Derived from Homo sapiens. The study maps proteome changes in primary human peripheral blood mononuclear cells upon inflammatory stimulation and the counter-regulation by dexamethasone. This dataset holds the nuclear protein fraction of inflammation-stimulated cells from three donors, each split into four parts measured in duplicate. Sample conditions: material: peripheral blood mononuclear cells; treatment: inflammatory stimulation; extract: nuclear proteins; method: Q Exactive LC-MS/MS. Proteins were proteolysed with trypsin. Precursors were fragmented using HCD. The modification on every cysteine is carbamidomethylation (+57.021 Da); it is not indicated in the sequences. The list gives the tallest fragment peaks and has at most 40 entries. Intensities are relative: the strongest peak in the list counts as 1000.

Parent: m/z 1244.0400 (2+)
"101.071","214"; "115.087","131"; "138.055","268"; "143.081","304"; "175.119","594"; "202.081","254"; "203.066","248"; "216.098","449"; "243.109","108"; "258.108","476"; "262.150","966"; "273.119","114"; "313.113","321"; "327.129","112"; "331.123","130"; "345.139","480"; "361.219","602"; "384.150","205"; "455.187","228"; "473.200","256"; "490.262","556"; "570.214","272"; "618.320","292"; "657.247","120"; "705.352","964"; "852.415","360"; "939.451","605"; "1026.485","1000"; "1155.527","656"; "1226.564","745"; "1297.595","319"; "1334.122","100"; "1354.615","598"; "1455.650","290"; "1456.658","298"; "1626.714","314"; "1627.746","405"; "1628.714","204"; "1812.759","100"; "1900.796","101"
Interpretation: AADSQNSGEGNTGAAESSFSQEVSR with an M+1 precursor (0.90)
Formula: C97H152N32O45 | Theoretical neutral mass: 2485.0589 Da | Source protein: Nucleoprotein TPR (TPR, P12270) | Location: 2031-2055 | Taxon: Homo sapiens | Order not fixed by the main ion series: N6-T12
Peak assignments: 1026.49: y9, 262.15: y2, 705.35: y6, 1226.56: y11, 1155.53: y10, 939.45: y8, 361.22: y3, 1354.62: y13, 175.12: y1, 490.26: y4, 345.14: b4, 258.11: b3, 216.10: internal SQ, 852.42: y7, 313.11: internal DSQ-H2O, 1297.60: y12, 143.08: b2, 618.32: y5, 570.21: b6-NH3, 473.20: b5, 202.08: internal NS, 203.07: internal DS, 455.19: b5-H2O, 101.07: imm Q, 115.09: a2, 331.12: internal DSQ, 657.25: b7-NH3, 273.12: internal GNT, 327.13: b4-H2O, 243.11: internal QN